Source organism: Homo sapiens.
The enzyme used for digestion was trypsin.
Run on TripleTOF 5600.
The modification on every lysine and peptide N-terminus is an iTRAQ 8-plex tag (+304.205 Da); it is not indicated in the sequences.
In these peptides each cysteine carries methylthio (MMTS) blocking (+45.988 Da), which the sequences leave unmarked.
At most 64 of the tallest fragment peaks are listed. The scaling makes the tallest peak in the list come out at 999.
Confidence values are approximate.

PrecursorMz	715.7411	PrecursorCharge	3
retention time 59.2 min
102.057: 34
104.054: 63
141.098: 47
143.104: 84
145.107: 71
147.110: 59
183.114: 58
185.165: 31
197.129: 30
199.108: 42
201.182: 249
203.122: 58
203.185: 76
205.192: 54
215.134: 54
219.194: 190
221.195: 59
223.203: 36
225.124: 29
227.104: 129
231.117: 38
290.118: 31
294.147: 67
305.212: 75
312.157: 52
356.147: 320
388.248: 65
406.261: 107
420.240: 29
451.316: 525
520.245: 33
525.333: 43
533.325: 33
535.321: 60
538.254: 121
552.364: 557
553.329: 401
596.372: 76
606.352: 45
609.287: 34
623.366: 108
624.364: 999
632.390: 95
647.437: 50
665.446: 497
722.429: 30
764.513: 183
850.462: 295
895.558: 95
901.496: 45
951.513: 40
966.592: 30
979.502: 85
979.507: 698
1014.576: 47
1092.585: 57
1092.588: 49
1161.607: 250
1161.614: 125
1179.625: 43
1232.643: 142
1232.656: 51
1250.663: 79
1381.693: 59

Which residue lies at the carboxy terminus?
It is lysine (K).

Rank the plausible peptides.
1. TFAPEEISAMVLTK 0.99

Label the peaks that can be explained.
104.054	imm. M
199.108	int(PE-CO)
203.122	int(MV-CO)
227.104	int(PE)
231.117	int(MV)
290.118	int(SAM)
305.212	cleaved tag
356.147	int(PEE)
406.261	b(1)
451.316	y(1)
525.333	a(2)
535.321	b(2)-H2O
552.364	y(2)
553.329	b(2)
596.372	a(3)
606.352	b(3)-H2O
624.364	b(3)
647.437	y(3)-H2O
665.446	y(3)
764.513	y(4)
850.462	b(5)
895.558	y(5)
951.513	a(6)
966.592	y(6)
979.502	b(6)
1092.588	b(7)
1161.607	b(8)-H2O
1179.625	b(8)
1232.643	b(9)-H2O
1250.663	b(9)
1381.693	b(10)